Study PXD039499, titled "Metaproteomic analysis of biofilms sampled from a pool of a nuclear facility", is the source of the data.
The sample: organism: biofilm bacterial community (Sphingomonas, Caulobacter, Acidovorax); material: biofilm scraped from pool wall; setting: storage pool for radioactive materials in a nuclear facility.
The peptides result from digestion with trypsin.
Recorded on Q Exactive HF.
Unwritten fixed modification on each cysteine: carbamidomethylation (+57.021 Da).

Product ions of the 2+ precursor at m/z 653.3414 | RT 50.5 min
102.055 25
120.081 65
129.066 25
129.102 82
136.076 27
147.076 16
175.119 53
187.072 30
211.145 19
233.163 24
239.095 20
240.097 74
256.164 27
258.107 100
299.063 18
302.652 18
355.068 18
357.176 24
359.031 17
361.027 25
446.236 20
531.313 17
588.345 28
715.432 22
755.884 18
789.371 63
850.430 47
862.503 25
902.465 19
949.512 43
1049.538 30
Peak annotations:
mz,ion
175.119,y1 +R
588.345,y5
850.430,y7 +FD
949.512,y8 +V
187.072,b2 +DA
258.107,b3 +A
357.176,b4 +V
789.371,b8
240.097,b3-H2O
120.081,F immonium
Assignment: DAAVVFDATLQR
Probability correct: 99%
Modifications: none; Elemental formula: C57H92N16O19; Calculated mass: 1304.6725 Da; Precursor error: -3.2 ppm; Share of listed intensity explained: 51%; Bonds covered: 7 of 11; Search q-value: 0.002